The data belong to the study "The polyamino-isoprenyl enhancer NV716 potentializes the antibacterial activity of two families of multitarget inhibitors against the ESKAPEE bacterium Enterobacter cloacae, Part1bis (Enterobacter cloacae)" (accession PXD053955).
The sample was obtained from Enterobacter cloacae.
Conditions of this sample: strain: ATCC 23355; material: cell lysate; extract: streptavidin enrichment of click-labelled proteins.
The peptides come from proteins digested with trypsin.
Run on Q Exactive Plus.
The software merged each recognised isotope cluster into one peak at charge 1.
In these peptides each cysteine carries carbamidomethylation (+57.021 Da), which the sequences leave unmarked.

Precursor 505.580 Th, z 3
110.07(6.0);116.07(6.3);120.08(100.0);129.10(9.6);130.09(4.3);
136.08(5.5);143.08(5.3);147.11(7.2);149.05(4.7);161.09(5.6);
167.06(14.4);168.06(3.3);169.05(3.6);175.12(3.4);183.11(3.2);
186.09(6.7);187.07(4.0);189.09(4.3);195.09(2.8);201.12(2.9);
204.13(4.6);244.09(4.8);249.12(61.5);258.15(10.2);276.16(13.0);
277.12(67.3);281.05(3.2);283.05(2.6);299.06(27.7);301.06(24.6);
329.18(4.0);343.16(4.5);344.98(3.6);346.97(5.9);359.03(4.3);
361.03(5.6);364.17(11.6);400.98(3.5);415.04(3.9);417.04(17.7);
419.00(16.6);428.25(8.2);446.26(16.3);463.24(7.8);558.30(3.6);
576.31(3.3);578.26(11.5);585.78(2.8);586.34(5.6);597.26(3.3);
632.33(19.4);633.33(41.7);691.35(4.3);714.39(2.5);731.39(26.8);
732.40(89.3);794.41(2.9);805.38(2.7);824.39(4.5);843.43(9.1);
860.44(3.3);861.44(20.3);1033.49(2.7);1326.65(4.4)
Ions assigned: 110.07 is imm. H, 129.10 is y1-H2O, 130.09 is y1-NH3, 147.11 is y1, 161.09 is a2, 189.09 is b2, 204.13 is y2, 364.17 is y3, 463.24 is y4, 578.26 is y5, 585.78 is y10²⁺, 597.26 is b6, 691.35 is y6, 805.38 is y7, 824.39 is b8, 1033.49 is y9, 1326.65 is y12
Matches: {"STVGHDLNLDVCGK": "highly likely"}
Mods: only the fixed ones
Chemical formula: C62H103N19O23S
Monoisotopic mass: 1513.7195 Da
Share of listed intensity explained: 12%
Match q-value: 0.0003
Protein: Large ribosomal subunit protein bL31 (rpmE, A0A0P8J8J7)
Location: 26-39
Taxon: Enterobacter cloacae
Observed mass: 1513.718 Da
Stretches of unproven order: S1-T2, V3-G4